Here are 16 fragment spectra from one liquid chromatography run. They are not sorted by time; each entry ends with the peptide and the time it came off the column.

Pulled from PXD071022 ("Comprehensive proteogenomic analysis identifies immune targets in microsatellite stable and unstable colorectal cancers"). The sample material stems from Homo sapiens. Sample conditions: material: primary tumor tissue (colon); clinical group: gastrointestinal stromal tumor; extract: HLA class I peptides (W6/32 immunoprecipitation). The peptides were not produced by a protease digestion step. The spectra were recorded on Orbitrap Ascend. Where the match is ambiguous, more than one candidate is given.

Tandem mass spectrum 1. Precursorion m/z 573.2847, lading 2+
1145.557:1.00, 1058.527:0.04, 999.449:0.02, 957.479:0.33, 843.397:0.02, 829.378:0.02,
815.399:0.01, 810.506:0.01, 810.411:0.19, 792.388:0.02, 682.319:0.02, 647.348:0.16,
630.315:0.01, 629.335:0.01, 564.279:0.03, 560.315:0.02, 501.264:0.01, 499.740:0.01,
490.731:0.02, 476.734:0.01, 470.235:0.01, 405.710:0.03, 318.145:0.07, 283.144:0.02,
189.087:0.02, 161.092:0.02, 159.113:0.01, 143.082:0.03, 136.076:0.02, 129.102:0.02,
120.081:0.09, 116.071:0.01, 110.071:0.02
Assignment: STFYSQREK
Confidence: 0.99
Close rivals: none found
Peak assignments:
560.315 y4
647.348 y5 +S
810.411 y6 +Y
405.710 y6++
957.479 y7 +F
1058.527 y8 +T
189.087 b2 +ST
999.449 b8
129.102 y1-H2O
629.335 y5-H2O
630.315 y5-NH3
470.235 y7-H2O++
318.145 b3-H2O
161.092 a2
564.279 p-H2O++
1145.557 p
120.081 immonium F
136.076 immonium Y
Recorded at 24.9 min

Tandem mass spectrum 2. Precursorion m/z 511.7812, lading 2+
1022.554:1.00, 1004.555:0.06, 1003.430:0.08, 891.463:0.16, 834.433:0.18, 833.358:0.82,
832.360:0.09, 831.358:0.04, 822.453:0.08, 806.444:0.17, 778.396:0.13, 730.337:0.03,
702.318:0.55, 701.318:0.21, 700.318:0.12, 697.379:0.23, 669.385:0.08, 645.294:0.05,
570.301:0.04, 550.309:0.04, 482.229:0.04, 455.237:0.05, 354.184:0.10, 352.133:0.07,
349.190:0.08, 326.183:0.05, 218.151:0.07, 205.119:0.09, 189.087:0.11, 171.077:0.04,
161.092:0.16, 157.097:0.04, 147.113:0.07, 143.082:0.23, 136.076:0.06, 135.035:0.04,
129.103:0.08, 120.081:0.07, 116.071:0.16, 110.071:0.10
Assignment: RPAPQFHGL
Confidence: 0.98
Close rivals: none found
Peak assignments:
326.183 y3 +HGL
550.309 b5
697.379 b6 +F
349.190 b6++
834.433 b7 +H
891.463 b8 +G
455.237 y4-H2O
669.385 a6
806.444 a7
1022.554 p
110.071 immonium H
120.081 immonium F
Recorded at 51.3 min

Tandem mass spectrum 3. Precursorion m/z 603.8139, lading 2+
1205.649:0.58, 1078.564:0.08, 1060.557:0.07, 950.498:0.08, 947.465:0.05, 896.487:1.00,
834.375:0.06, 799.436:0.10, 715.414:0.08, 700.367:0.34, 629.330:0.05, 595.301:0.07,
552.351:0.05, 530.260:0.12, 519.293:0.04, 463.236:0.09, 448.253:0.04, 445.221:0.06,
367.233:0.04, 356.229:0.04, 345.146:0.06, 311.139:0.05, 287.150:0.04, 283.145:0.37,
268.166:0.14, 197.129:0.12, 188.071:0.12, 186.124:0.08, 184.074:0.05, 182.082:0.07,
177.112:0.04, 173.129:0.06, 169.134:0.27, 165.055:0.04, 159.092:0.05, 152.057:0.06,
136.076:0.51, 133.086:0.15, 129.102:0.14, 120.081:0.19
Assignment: YFPVAVGKYY
Confidence: 0.99
Close rivals: none found
Peak assignments:
182.082 y1 +Y
345.146 y2 +Y
530.260 y4 +GK
629.330 y5 +V
700.367 y6 +A
799.436 y7 +V
896.487 y8 +P
311.139 b2 +YF
283.145 a2
595.301 p-NH3++
169.134 int(PV-CO)
186.124 int(GK)
197.129 int(PV)
268.166 int(PVA)
356.229 int(AVGK)
367.233 int(PVAV)
448.253 int(VGKY)
552.351 int(PVAVGK)
120.081 immonium F
136.076 immonium Y
Recorded at 88.3 min

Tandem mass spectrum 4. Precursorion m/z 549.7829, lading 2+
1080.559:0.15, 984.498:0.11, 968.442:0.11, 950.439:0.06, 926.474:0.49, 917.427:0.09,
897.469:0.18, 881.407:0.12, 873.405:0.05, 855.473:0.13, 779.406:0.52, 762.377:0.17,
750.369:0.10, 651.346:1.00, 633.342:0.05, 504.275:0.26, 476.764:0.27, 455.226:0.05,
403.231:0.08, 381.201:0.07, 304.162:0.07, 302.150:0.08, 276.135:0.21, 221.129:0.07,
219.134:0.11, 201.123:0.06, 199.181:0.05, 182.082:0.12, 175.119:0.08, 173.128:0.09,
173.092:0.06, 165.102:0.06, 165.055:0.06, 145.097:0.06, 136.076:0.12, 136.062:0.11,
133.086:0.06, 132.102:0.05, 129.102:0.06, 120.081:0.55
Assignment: ATFQFTVER
Confidence: 0.99
Close rivals: none found
Peak assignments:
175.119 y1 +R
304.162 y2 +E
403.231 y3 +V
504.275 y4 +T
651.346 y5 +F
779.406 y6 +Q
926.474 y7 +F
173.092 b2 +AT
633.342 y5-H2O
762.377 y6-NH3
381.201 y6-H2O++
455.226 y7-NH3++
302.150 b3-H2O
145.097 a2
173.128 int(TV-CO)
201.123 int(TV)
276.135 int(FQ)
120.081 immonium F
Recorded at 72.8 min

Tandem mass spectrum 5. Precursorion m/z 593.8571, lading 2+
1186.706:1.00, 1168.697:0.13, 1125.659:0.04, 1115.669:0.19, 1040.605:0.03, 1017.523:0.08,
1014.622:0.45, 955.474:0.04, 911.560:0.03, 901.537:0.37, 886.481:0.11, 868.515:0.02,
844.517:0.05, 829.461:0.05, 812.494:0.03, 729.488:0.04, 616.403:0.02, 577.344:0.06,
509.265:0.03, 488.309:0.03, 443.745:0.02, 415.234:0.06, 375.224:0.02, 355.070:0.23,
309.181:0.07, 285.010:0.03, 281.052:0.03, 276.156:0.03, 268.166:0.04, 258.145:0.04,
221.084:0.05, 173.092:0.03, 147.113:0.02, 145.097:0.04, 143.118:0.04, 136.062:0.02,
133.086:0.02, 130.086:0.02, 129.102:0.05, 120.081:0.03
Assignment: ATLGDLKLVEK
Confidence: 0.99
Close rivals: none found
Peak assignments:
147.113 y1 +K
276.156 y2 +E
375.224 y3 +V
488.309 y4 +L
616.403 y5 +K
729.488 y6 +L
844.517 y7 +D
901.537 y8 +G
1014.622 y9 +L
1115.669 y10 +T
173.092 b2 +AT
812.494 b8
911.560 b9 +V
1040.605 b10 +E
129.102 y1-H2O
130.086 y1-NH3
258.145 y2-H2O
268.166 b3-H2O
145.097 a2
1186.706 p
Recorded at 66.3 min

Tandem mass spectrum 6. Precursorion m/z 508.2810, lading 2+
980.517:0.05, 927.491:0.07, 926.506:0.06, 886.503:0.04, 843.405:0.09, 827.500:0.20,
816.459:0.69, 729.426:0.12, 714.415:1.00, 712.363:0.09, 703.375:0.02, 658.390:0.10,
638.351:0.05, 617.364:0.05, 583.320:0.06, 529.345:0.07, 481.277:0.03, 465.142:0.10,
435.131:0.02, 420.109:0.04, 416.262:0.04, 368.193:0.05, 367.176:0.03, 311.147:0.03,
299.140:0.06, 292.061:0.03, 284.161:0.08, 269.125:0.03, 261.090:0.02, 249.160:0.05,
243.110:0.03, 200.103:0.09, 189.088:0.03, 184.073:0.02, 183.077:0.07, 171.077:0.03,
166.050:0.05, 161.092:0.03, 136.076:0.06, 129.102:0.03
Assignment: AQSAELQRL
Confidence: 0.99
Close rivals: none found
Peak assignments:
416.262 y3 +QRL
529.345 y4 +L
658.390 y5 +E
729.426 y6 +A
816.459 y7 +S
200.103 b2 +AQ
926.506 y8-H2O
927.491 y8-NH3
183.077 b2-NH3
269.125 b3-H2O
Recorded at 46.9 min

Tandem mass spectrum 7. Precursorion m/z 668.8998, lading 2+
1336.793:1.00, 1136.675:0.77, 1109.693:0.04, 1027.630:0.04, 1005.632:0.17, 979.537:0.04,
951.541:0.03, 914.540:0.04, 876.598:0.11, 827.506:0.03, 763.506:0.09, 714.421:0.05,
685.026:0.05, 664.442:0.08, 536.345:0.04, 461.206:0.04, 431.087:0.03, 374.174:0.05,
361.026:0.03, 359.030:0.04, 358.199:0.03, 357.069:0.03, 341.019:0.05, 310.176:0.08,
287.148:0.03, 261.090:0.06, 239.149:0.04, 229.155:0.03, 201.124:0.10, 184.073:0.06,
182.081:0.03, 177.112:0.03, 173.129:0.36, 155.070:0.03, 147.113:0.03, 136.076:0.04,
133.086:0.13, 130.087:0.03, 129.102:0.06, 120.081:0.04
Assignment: TVMELVKIIYK
Confidence: 0.99
Close rivals: none found
Peak assignments:
147.113 y1 +K
310.176 y2 +Y
536.345 y4 +II
664.442 y5 +K
763.506 y6 +V
876.598 y7 +L
1005.632 y8 +E
1136.675 y9 +M
201.124 b2 +TV
461.206 b4 +ME
914.540 b8
1027.630 b9 +I
129.102 y1-H2O
130.087 y1-NH3
173.129 a2
1336.793 p
261.090 int(ME)
374.174 int(MEL)
136.076 immonium Y
Recorded at 106.0 min

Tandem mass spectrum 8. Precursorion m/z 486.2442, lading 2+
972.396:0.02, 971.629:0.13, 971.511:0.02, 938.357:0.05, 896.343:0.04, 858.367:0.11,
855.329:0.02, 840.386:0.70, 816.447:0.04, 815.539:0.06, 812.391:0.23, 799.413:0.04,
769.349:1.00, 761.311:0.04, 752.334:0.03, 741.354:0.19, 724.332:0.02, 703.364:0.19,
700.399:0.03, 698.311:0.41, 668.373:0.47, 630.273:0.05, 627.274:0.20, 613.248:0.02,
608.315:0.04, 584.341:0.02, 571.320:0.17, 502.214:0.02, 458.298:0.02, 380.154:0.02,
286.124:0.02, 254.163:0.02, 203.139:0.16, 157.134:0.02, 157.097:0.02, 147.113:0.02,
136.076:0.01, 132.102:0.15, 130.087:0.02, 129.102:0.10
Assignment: RPEEDAAAL
Confidence: 0.99
Close rivals: none found
Peak assignments:
132.102 y1 +L
203.139 y2 +A
254.163 b2 +RP
627.274 b5 +EED
698.311 b6 +A
769.349 b7 +A
840.386 b8 +A
741.354 a7
812.391 a8
613.248 int(PEEDAA)
Recorded at 34.6 min

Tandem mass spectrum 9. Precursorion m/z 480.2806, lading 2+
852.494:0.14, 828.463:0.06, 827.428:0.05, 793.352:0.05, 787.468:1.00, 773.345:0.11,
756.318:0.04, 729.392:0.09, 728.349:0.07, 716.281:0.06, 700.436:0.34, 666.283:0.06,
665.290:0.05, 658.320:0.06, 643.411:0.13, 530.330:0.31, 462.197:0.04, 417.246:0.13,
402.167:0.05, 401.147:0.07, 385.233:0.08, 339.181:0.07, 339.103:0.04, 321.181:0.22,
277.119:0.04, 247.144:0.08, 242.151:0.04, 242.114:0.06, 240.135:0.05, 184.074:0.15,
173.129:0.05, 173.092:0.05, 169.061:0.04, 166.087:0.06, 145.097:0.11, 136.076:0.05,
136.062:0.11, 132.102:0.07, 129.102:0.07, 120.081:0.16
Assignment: ATSGLIREL
Confidence: 0.99
Close rivals: none found
Peak assignments:
132.102 y1 +L
417.246 y3 +RE
530.330 y4 +I
643.411 y5 +L
700.436 y6 +G
787.468 y7 +S
173.092 b2 +AT
828.463 b8
385.233 y7-H2O++
242.114 b3-H2O
145.097 a2
Recorded at 69.8 min

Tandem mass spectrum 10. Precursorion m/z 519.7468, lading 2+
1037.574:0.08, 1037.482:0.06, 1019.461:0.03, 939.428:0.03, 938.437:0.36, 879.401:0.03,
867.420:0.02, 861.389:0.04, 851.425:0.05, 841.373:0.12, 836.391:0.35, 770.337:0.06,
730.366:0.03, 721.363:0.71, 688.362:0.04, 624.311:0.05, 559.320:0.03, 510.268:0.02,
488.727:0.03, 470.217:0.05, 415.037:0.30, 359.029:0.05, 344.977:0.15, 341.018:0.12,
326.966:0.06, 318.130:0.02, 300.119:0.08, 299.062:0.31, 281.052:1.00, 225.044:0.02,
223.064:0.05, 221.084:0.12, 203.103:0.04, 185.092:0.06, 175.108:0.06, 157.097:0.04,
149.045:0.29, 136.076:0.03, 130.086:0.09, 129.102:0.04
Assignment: TTDPNSTFR
Confidence: 0.99
Close rivals: none found
Peak assignments:
510.268 y4
624.311 y5 +N
721.363 y6 +P
836.391 y7 +D
203.103 b2 +TT
318.130 b3 +D
185.092 b2-H2O
300.119 b3-H2O
175.108 a2
Recorded at 27.0 min

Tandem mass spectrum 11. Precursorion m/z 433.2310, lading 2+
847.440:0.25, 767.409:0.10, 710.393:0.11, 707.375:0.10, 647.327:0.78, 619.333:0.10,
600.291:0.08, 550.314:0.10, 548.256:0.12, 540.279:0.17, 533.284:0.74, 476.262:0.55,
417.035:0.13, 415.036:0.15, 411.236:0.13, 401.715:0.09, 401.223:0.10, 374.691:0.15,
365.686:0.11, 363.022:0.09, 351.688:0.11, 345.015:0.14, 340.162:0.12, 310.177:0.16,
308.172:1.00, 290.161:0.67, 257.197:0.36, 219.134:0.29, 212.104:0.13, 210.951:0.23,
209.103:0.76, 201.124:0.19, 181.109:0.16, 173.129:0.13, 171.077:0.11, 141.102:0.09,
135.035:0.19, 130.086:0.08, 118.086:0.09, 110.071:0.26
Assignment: HAVPAGNTV
Confidence: 0.99
Close rivals: none found
Peak assignments:
118.086 y1 +V
219.134 y2 +T
209.103 b2 +HA
308.172 b3 +V
476.262 b5 +PA
533.284 b6 +G
647.327 b7 +N
374.691 b8++ +T
201.124 y2-H2O
540.279 y6-H2O
290.161 b3-H2O
365.686 b8-H2O++
181.109 a2
619.333 a7
340.162 int(PAGN)
110.071 immonium H
Recorded at 22.3 min

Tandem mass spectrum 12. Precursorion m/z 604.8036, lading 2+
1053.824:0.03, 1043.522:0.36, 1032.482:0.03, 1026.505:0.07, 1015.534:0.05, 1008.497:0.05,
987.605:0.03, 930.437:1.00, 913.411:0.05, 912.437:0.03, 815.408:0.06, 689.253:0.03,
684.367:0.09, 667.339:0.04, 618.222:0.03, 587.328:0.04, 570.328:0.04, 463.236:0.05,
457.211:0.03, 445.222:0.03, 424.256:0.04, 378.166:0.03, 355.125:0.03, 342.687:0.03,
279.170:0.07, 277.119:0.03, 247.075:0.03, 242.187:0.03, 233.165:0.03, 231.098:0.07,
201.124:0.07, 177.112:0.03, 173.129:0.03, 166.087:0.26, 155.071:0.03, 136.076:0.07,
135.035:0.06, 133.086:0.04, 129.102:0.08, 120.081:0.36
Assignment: KLAQENMDLF
Confidence: 0.99
Close rivals: none found
Peak assignments:
166.087 y1 +F
279.170 y2 +L
242.187 b2 +KL
570.328 b5 +AQE
684.367 b6 +N
342.687 b6++
815.408 b7 +M
930.437 b8 +D
1043.522 b9 +L
424.256 b4-NH3
667.339 b6-NH3
913.411 b8-NH3
457.211 b8-NH3++
247.075 int(MD)
120.081 immonium F
Recorded at 83.5 min

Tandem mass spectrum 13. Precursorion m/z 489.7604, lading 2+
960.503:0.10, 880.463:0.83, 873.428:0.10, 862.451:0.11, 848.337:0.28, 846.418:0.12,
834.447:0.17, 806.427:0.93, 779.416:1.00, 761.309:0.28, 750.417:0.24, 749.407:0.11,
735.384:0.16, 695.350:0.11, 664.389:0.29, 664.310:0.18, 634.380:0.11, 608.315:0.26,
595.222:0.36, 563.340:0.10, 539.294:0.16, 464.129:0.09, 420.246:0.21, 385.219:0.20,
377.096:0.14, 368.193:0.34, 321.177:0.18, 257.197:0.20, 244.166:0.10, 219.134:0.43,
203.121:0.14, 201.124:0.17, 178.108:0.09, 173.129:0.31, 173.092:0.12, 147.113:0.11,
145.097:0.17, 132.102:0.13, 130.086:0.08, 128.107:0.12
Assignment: ATGDTIVSSK
Confidence: 0.99
Close rivals: none found
Peak assignments:
147.113 y1 +K
321.177 y3 +SS
420.246 y4 +V
634.380 y6 +TI
749.407 y7 +D
806.427 y8 +G
173.092 b2 +AT
130.086 y1-NH3
145.097 a2
Likely also present: VTDTTTTLK (2+, m/z 490.27): b2 201.124, y5 563.340, y6 664.389, y7 779.416, y8 880.463
Recorded at 22.6 min

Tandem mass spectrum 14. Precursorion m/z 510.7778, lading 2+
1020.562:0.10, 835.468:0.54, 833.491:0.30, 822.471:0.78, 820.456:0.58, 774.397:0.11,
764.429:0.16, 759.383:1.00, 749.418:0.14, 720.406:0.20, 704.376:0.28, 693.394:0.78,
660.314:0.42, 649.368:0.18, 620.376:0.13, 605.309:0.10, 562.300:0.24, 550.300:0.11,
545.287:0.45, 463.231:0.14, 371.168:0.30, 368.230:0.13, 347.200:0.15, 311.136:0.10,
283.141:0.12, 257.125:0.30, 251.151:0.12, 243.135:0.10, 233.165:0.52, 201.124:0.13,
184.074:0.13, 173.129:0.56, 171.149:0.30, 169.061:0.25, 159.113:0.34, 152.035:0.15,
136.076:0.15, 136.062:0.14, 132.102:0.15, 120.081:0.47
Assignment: GQAAPDLHVL
Confidence: 0.99
Close rivals: none found
Peak assignments:
132.102 y1 +L
368.230 y3 +HV
693.394 y6 +PDL
347.200 y6++
764.429 y7 +A
835.468 y8 +A
257.125 b3 +GQA
169.061 b2-NH3
311.136 b4-NH3
463.231 int(PDLH)
562.300 int(PDLHV)
Recorded at 69.6 min

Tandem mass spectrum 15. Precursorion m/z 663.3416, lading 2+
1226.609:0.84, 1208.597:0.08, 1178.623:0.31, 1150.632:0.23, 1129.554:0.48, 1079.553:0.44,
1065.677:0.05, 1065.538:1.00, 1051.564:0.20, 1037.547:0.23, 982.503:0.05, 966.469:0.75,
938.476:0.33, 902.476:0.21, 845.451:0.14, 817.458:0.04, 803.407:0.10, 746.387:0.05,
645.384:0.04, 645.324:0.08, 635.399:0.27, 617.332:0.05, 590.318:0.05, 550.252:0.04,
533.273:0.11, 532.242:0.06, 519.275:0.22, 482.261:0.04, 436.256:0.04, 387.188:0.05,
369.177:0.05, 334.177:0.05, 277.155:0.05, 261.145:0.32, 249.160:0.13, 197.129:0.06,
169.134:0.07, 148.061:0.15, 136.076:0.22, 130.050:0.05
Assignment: VPSERYLGYLE
Confidence: 0.99
Close rivals: none found
Peak assignments:
148.061 y1 +E
261.145 y2 +L
1129.554 y9
1226.609 y10 +P
197.129 b2 +VP
845.451 b7
902.476 b8 +G
1065.538 b9 +Y
533.273 b9++
1178.623 b10 +L
130.050 y1-H2O
1208.597 y10-H2O
169.134 a2
817.458 a7
1037.547 a9
1150.632 a10
249.160 int(YL-CO)
277.155 int(YL)
334.177 int(YLG)
746.387 int(PSERYL)
136.076 immonium Y
Recorded at 80.8 min

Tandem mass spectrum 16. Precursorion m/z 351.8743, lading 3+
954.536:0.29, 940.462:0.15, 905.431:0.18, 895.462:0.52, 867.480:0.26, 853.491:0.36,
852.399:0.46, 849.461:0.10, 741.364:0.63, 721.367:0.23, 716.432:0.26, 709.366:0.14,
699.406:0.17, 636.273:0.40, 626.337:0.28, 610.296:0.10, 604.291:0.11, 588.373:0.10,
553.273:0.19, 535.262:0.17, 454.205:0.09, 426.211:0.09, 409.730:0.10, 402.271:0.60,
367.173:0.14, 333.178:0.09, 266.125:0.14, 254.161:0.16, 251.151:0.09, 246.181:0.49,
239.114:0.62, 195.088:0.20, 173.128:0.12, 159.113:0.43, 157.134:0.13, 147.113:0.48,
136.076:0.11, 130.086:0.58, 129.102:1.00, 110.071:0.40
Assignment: VTHQSVGVVK
Confidence: 0.99
Close rivals: none found
Peak assignments:
147.113 y1 +K
246.181 y2 +V
173.128 y3++ +V
402.271 y4 +G
588.373 y6 +SV
716.432 y7 +Q
853.491 y8 +H
954.536 y9 +T
553.273 b5
709.366 b7 +VG
129.102 y1-H2O
130.086 y1-NH3
699.406 y7-NH3
535.262 b5-H2O
367.173 int(THQ)
454.205 int(THQS)
110.071 immonium H
Recorded at 19.4 min